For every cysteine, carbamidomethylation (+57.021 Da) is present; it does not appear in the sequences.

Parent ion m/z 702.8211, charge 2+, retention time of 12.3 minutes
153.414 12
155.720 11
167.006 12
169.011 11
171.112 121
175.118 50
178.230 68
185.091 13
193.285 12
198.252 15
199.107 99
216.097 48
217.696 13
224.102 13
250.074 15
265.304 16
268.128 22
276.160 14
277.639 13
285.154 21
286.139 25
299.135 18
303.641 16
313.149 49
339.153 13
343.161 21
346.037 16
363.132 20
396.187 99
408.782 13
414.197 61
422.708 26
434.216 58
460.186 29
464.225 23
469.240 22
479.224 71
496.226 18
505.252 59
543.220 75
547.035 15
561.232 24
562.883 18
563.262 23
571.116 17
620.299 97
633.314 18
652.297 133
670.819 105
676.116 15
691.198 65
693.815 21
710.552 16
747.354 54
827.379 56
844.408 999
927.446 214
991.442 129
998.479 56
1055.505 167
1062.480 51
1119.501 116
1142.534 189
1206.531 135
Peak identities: a2 (171.112); y1 (175.118); internal PS (185.091); b2 (199.107); internal SGA (216.097); b3-18 (268.128); b3 (286.139); internal PSGA (313.149); b4 (343.161); internal SGAM(+15.99) (363.132); b5-18 (396.187); b5 (414.197); y7(2+) (422.708); y3 (434.216); internal PSGAM(+15.99) (460.186); y8-64(2+) (464.225); y8(2+) (496.226); y4 (505.252); b6-18 (543.220); b6 (561.232); y12-64(2+) (620.299); y5 (633.314); y12(2+) (652.297); precursor-64(2+) (670.819); precursor-18(2+) (693.815); y6 (747.354); y7-17 (827.379); y7 (844.408); y8-64 (927.446); y8 (991.442); y9-64 (998.479); y10-64 (1055.505); y9 (1062.480); y10 (1119.501); y11-64 (1142.534); y11 (1206.531)
Match: TPSGAM(+15.99)PNQAQMR
Probability correct: 99%
Molecular formula: C55H93N19O20S2
Calculated mass: 1403.6286 Da
Precursor mass error: -0.7 ppm
Bond coverage: 11 of 12
Protein's organism: Homo sapiens
Neutral mass: 1403.628 Da
Specificity: one end was not made by the enzyme
Residues whose order the peaks leave open: Q11-M12

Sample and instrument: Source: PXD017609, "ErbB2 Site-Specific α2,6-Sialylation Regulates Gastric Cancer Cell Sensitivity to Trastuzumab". organism=Homo sapiens. The study maps site-specific N-glycosylation of the ErbB2 receptor in gastric cancer cells and asks how ST6Gal1-mediated alpha2,6-sialylation affects trastuzumab sensitivity. ErbB2 was immunoprecipitated from NCI-N87 wild-type and three CRISPR ST6GAL1 knockout clones (two biological replicates), gel-purified and analysed by glycoproteomics. The digestion used trypsin. Note that the data were acquired on Orbitrap Fusion with HCD fragmentation.